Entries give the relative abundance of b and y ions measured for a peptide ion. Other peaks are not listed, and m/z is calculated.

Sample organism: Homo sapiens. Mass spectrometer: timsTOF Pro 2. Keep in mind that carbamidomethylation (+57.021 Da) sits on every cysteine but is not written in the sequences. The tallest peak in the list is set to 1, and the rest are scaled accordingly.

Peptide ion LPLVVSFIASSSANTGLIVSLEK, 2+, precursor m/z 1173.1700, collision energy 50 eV
423.30	0.57 b4,
522.36	1.00 b5,
940.59	0.46 b9,
959.58	0.41 y9,
1073.62	0.36 y10,
1318.72	0.18 y13,
1405.75	0.70 y14,
1476.79	0.23 y15

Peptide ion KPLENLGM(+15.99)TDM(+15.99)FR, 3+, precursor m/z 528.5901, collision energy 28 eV
322.19	1.00 y2,
343.15	0.64 y5++,
348.21	0.61 b6++,
468.28	0.52 b4,
469.22	0.47 y3,
582.32	0.79 b5,
584.25	0.14 y4,
685.30	0.66 y5,
695.41	0.86 b6,
705.33	0.13 b12++,
752.43	0.52 b7,
889.35	0.14 y7

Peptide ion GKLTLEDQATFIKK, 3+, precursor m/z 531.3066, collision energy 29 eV
275.21	0.43 y2,
299.21	0.69 b3,
379.21	0.73 b7++,
388.29	0.18 y3,
400.26	0.30 b4,
443.24	0.62 b8++,
513.34	0.49 b5,
535.36	0.84 y4,
540.29	0.52 y9++,
596.83	0.48 y10++,
636.41	0.95 y5,
642.38	0.87 b6,
647.36	0.68 y11++,
703.90	0.60 y12++,
707.45	1.00 y6,
835.50	0.13 y7,
950.53	0.83 y8,
1079.57	0.44 y9,
1192.66	0.38 y10,
1204.62	0.91 b11,
1445.80	0.16 b13

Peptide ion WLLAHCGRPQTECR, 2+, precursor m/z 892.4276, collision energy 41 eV
335.15	0.49 y2,
413.25	0.34 b3,
621.35	0.27 b5,
790.35	1.00 y6,
838.40	0.63 b7,
946.45	0.62 y7,
1003.47	0.62 y8,
1219.62	0.39 b10,
1320.66	0.51 b11,
1449.71	0.12 b12

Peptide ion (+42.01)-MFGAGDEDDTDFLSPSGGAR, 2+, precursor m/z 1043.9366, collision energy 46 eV
378.15	1.00 b3,
544.28	0.88 y6,
631.32	0.77 y7,
744.40	0.58 y8,
891.47	0.63 y9,
1006.50	0.32 y10,
1337.60	0.58 y13,
1466.64	0.44 y14

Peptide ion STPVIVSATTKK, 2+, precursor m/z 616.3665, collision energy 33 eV
275.21	0.27 y2,
376.26	0.80 y3,
385.21	0.31 b4,
498.29	0.19 b5,
548.34	0.19 y5,
597.36	0.17 b6,
635.37	1.00 y6,
734.44	0.53 y7,
847.52	0.47 y8,
946.59	0.19 y9,
1043.65	0.32 y10

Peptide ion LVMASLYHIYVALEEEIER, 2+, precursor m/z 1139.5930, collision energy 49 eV
417.25	0.76 y3,
546.29	0.29 y4,
675.33	0.97 y5,
915.48	0.62 b8,
1028.56	1.00 b9,
1250.63	0.68 y10,
1500.77	0.32 y12,
1663.83	0.85 y13